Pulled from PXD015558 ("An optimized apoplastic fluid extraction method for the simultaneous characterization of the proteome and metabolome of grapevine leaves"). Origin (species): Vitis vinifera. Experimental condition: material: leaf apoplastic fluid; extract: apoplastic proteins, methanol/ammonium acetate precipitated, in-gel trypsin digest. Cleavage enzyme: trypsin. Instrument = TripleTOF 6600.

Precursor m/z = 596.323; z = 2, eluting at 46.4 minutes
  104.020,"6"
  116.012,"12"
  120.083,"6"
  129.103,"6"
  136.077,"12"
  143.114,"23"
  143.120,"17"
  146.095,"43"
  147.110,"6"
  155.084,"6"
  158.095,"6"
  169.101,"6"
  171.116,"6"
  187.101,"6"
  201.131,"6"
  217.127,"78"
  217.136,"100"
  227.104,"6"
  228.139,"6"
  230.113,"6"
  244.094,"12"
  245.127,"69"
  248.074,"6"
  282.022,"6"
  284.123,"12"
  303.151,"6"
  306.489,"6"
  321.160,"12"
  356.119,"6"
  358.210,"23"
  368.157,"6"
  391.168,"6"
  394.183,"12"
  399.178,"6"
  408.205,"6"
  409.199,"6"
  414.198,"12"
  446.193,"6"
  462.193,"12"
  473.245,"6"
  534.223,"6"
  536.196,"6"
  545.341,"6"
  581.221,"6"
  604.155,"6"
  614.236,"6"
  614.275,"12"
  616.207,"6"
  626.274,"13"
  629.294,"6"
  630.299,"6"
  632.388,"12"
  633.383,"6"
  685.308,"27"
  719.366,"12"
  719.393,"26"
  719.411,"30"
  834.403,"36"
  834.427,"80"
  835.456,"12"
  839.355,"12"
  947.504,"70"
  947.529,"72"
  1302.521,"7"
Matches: {"(+26)-AFIDSSISVAR": "80%", "other": "20%"}
Fragment annotation: imm F (120.083); y1-NH3+ (158.095); a2+ (217.136); b2+ (245.127); b3+ (358.210); y8-NH3++ (409.199); b4+ (473.245); y5+ (545.341); b6-H2O+ (629.294); y6+ (632.388); y6+ isotope (633.383); y7+ (719.411); y8+ (834.427); y9+ (947.504)